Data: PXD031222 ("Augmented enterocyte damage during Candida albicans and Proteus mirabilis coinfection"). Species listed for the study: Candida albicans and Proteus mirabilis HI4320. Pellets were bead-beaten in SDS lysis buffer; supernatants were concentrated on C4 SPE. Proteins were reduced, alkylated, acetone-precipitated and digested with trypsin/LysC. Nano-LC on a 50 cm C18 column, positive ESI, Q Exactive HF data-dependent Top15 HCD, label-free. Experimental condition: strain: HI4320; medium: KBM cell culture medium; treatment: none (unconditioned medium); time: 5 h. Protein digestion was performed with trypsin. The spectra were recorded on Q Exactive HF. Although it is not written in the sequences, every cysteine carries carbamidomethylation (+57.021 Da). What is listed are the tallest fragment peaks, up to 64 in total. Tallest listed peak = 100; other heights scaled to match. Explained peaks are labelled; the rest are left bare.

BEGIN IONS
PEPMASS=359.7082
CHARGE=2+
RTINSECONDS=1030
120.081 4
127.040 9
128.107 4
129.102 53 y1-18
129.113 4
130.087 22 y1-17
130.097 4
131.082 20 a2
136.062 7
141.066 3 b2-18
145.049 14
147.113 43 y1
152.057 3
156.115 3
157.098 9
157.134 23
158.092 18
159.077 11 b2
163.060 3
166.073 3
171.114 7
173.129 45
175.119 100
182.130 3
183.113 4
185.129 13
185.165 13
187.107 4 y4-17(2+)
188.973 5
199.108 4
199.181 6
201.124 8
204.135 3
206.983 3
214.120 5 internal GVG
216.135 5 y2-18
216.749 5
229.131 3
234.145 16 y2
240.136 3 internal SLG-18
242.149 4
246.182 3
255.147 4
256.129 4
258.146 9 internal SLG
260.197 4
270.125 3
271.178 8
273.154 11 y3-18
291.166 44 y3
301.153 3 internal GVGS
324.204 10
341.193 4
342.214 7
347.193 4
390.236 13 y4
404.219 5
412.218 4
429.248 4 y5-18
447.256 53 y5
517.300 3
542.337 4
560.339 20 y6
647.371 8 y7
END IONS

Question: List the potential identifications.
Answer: ASLGVGSK, probability 99%

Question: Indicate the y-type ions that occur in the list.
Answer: y1, y2, y3, y4, y5, y6 and y7.

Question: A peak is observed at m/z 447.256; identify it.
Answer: The signal at m/z 447.256 is annotated y5: the last 5 residues (GVGSK), charge 1+.

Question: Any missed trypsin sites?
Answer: None.

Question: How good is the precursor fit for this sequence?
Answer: Computed m/z 359.7083, giving -0.4 ppm error.